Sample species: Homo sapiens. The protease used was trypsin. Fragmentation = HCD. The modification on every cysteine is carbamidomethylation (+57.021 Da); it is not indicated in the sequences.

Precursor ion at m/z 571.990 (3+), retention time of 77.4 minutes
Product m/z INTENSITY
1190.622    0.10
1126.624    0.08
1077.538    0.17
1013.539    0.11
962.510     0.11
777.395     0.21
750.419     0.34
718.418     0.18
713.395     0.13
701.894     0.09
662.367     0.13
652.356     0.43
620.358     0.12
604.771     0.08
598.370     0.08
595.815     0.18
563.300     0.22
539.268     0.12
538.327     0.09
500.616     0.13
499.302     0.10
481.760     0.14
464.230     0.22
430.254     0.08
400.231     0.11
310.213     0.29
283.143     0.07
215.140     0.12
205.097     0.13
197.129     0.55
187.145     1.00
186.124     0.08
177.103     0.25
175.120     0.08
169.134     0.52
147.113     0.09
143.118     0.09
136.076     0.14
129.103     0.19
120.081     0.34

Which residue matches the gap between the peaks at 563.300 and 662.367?
The peaks are 99.067 apart, matching valine (V) with residue mass 99.068.

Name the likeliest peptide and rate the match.
TIPVILDGKDVVAM[Oxidation]AR
Assignment confidence: 0.99
Also possible: nothing close

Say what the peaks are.
y1 175.120 | int GK 186.124 | a2 187.145 | b2-H2O 197.129 | b2 215.140 | int IPV 310.213 | y4-CH4SO 400.231 | y4 464.230 | y9²⁺ 481.760 | y5-CH4SO 499.302 | y14³⁺ 500.616 | int PVILD 538.327 | y10²⁺ 539.268 | y5 563.300 | y11²⁺ 595.815 | y6-CH4SO 598.370 | y12-CH4SO²⁺ 620.358 | y12²⁺ 652.356 | y6 662.367 | y13²⁺ 701.894 | y7-CH4SO 713.395 | y14-CH4SO²⁺ 718.418 | y14²⁺ 750.419 | y7 777.395 | y9 962.510 | y10-CH4SO 1013.539 | y10 1077.538 | y11-CH4SO 1126.624 | y11 1190.622